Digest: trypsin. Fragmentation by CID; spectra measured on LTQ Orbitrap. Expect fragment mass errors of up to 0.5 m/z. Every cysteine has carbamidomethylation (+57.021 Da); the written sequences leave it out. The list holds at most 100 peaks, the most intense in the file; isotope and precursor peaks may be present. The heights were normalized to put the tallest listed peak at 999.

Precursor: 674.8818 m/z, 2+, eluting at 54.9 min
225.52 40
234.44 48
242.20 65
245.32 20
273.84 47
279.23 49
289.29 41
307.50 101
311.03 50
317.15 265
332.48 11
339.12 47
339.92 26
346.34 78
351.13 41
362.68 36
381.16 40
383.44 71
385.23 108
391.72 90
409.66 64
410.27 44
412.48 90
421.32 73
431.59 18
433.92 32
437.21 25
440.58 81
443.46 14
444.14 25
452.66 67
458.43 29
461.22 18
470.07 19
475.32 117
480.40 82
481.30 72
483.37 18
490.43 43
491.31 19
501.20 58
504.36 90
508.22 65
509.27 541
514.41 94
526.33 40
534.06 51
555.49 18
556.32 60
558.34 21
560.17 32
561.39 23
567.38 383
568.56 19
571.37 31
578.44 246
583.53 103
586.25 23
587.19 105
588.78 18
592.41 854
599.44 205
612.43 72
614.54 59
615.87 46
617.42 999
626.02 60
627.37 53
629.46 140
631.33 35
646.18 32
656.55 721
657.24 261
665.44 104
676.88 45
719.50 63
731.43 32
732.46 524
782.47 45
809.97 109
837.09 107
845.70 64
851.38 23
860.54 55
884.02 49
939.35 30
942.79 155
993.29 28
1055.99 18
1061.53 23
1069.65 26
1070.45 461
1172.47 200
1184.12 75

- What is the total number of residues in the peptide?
  Length: 11 residues.

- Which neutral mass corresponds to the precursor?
  First m/z − 1.00728, then × 2: 1347.749 Da.

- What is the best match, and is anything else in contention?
  KDFIIDPIQIF, probability 0.85

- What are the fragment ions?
  y2 279.23
b4 504.36
b10^2 592.41
b5-H2O 599.44
y5 617.42
y6 732.46
b9 1070.45